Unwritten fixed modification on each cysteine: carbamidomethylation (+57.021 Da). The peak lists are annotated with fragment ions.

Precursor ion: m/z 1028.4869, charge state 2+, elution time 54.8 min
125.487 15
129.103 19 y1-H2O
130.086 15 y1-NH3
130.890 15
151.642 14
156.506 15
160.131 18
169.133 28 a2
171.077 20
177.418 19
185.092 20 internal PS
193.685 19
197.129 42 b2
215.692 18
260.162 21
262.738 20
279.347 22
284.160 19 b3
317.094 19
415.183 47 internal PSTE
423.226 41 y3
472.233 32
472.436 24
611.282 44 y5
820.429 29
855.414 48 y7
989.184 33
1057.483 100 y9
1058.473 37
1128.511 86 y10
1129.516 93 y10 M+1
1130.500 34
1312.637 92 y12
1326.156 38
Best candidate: VPSTETEALASN(deam)LMGMFEK (high, 90%)
Monoisotopic mass: 2054.9540 Da
Precursor mass error: +2.5 ppm
Explained intensity: 60%
Bond coverage: 8 of 18
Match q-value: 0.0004
Protein's organism: Homo sapiens
Measured neutral mass: 2054.959 Da
Order taken from the database: V1-P2, T4-E7, A8-L9, S11-N12, L13-M14, G15-M16, F17-K19

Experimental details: The sample was prepared from Homo sapiens. Recorded for this sample: material: lens fiber cells; extract: urea-insoluble fraction. The sample was digested using trypsin. MS/MS on Q Exactive, fragmentation by HCD.